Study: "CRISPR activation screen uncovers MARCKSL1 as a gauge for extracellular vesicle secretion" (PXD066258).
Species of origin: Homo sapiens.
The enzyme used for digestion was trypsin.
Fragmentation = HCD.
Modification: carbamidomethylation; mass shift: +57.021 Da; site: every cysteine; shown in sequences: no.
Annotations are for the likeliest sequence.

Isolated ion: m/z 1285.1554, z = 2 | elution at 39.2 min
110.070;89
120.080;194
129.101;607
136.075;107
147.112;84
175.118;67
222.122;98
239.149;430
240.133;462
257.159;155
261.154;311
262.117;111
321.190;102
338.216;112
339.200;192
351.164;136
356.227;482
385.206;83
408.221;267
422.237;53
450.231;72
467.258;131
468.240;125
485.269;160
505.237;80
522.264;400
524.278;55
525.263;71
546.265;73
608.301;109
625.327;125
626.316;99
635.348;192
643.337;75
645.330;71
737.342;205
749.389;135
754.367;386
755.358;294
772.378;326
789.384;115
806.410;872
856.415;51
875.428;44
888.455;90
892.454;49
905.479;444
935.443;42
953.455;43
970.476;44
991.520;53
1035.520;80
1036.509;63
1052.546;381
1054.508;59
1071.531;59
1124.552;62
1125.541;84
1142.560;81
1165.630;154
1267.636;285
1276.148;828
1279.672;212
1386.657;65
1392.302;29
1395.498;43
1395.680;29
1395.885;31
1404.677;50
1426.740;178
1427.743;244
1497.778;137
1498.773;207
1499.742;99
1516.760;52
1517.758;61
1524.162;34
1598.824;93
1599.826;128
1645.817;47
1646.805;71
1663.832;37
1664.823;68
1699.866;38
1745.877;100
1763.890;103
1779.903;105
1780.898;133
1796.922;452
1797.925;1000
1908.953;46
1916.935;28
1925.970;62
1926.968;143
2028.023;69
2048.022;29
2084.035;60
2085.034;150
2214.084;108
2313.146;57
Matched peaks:
| m/z | ion |
|---|---|
| 147.112 | y(1) |
| 261.154 | y(2) |
| 408.221 | y(3) |
| 522.264 | y(4) |
| 635.348 | y(5) |
| 749.389 | y(6) |
| 806.410 | y(7) |
| 905.479 | y(8) |
| 1052.546 | y(9) |
| 1165.630 | y(10) |
| 1279.672 | y(11) |
| 1426.740 | y(12) |
| 1497.778 | y(13) |
| 1598.824 | y(14) |
| 1699.866 | y(15) |
| 1796.922 | y(16) |
| 1925.970 | y(17) |
| 2084.035 | y(19) |
| 257.159 | b(2) |
| 356.227 | b(3) |
| 485.269 | b(4) |
| 643.337 | b(6) |
| 772.378 | b(7) |
| 970.476 | b(9) |
| 1071.531 | b(10) |
| 1142.560 | b(11) |
| 1516.760 | b(14) |
| 1663.832 | b(15) |
| 129.101 | y(1)-H2O |
| 505.237 | y(4)-NH3 |
| 789.384 | y(7)-NH3 |
| 888.455 | y(8)-NH3 |
| 1035.520 | y(9)-NH3 |
| 1779.903 | y(16)-NH3 |
| 1908.953 | y(17)-NH3 |
| 239.149 | b(2)-H2O |
| 240.133 | b(2)-NH3 |
| 338.216 | b(3)-H2O |
| 339.200 | b(3)-NH3 |
| 467.258 | b(4)-H2O |
| 468.240 | b(4)-NH3 |
| 524.278 | b(5)-H2O |
| 525.263 | b(5)-NH3 |
| 625.327 | b(6)-H2O |
| 626.316 | b(6)-NH3 |
| 754.367 | b(7)-H2O |
| 755.358 | b(7)-NH3 |
| 953.455 | b(9)-NH3 |
| 1054.508 | b(10)-NH3 |
| 1124.552 | b(11)-H2O |
| 1125.541 | b(11)-NH3 |
| 1386.657 | b(13)-NH3 |
| 1499.742 | b(14)-NH3 |
| 1645.817 | b(15)-H2O |
| 1646.805 | b(15)-NH3 |
| 1745.877 | b(16)-NH3 |
| 1916.935 | b(18)-NH3 |
| 1276.148 | prec-NH3^2 |
| 262.117 | int(FN) |
| 120.080 | immonium F |
| 1427.743 | y(12) M+1 |
| 1498.773 | y(13) M+1 |
| 1517.758 | b(14) M+1 |
| 1599.826 | y(14) M+1 |
| 1664.823 | b(15) M+1 |
| 1780.898 | y(16)-NH3 M+1 |
| 1797.925 | y(16) M+1 |
| 1926.968 | y(17) M+1 |
| 2085.034 | y(19) M+1 |
Assignment: QKVEGTEPTTAFNLFVGNLNFNK with an M+1 precursor (prob. 0.90)
Modified residues: none
Formula: C116H178N30O36
Explained intensity: 85%
Backbone bonds with an ion: 20 of 22
Species: Homo sapiens
Neutral mass: 2568.296 Da (M+1 peak)
Order taken from the database: Q1-K2, G5-T6